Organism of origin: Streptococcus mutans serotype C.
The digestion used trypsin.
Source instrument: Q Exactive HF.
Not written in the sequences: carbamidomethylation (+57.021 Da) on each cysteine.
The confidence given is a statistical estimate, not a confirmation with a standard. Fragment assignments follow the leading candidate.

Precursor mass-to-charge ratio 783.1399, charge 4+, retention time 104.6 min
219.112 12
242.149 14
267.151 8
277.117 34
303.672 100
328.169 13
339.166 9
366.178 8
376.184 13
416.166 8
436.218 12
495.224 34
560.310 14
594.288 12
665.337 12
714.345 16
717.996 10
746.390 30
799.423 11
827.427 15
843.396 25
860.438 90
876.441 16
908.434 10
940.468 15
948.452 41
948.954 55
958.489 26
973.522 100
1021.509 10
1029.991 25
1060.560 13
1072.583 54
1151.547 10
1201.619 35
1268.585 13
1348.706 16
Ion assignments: b(2) = 242.149, internal PMV = 328.169, b(3)-NH3 = 339.166, b(4)-NH3 = 436.218, b(6)-H2O = 665.337, y(14) 2+ = 843.396, b(9)-H2O = 940.468, y(16) 2+ = 948.452, y(16) 2+ iso1 = 948.954, b(9) = 958.489, y(17) 2+ = 1029.991, y(10) = 1268.585
Candidate peptides:
  QLNPMVFAGIYPIDSSKYNDMREALEK | 60%
Looks chimeric with: AFFEVINWNTVAR, charge 2, m/z 783.91; its peaks: b(2) = 219.112, b(3) = 366.178, b(4) = 495.224, y(5) = 560.310, b(5) = 594.288, y(6) = 746.390, y(7) = 860.438, y(8) = 973.522, y(9) = 1072.583